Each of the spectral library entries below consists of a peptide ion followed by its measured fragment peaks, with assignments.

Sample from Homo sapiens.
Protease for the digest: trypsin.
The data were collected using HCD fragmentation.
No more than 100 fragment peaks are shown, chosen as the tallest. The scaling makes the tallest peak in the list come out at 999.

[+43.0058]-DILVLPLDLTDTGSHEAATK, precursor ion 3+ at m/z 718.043
101.072 58
102.055 95 E immonium
104.054 82
110.072 30 H immonium
120.081 340
129.103 315 y1-H2O+
130.087 108 y1-NH3+
136.076 221
147.113 164 y1+
155.082 31 internal AT-H2O
157.097 29
157.134 92
159.040 29 b1+
159.092 111
171.149 57
172.072 122
173.093 121 internal AT
173.129 76
175.119 134
183.113 27
183.150 272 internal LP-CO
185.092 59
185.129 61
185.165 188 internal LV-CO
187.144 77 internal LT-CO
197.129 31 internal LT-H2O
199.181 56 internal IL-CO
201.124 197 internal LD-CO
202.082 56
211.145 188 internal LP
213.160 208 internal LV
215.139 99 internal LT
226.119 121
227.176 68 internal IL
229.119 98 internal LD
242.150 54
243.134 52
244.093 28
244.129 133 a2+
244.166 75
248.161 95 y2+
259.093 28
260.198 33
261.160 27
272.124 999 b2+
319.199 61 y3+
326.171 391 internal PLD
326.245 59 internal ILV
330.166 60 internal DLT
342.204 74 internal LDL
357.213 94 a3+
385.209 827 b3+
390.236 78 y4+
411.260 75
412.321 57
438.736 77
439.259 160 internal LPLD
451.225 32 y9++
484.278 280 b4+
520.314 57
523.299 26
524.345 29
561.373 49
565.348 26
602.292 83
655.329 66 internal PLDLTD
656.337 77 y6+
663.382 32
673.316 115 y13++
696.278 52
714.286 71
729.373 33
729.857 84 y14++
769.380 85 y15-H2O++
770.378 99
778.385 884 y15++
800.389 89 y8+
827.372 26
833.483 56
834.926 282 y16++
876.467 218
901.436 163 y9+
903.452 63
965.479 31
991.494 58
1016.460 178 y10+
1049.551 49
1062.525 31
1117.513 296 y11+
1157.587 29
1158.588 71
1173.543 26
1230.597 105 y12+
1235.629 31
1308.613 27
1320.614 56
1345.624 133 y13+
1458.707 26 y14+
1459.715 31 y14+ M+1
1555.761 86 y15+
Confidence: 0.99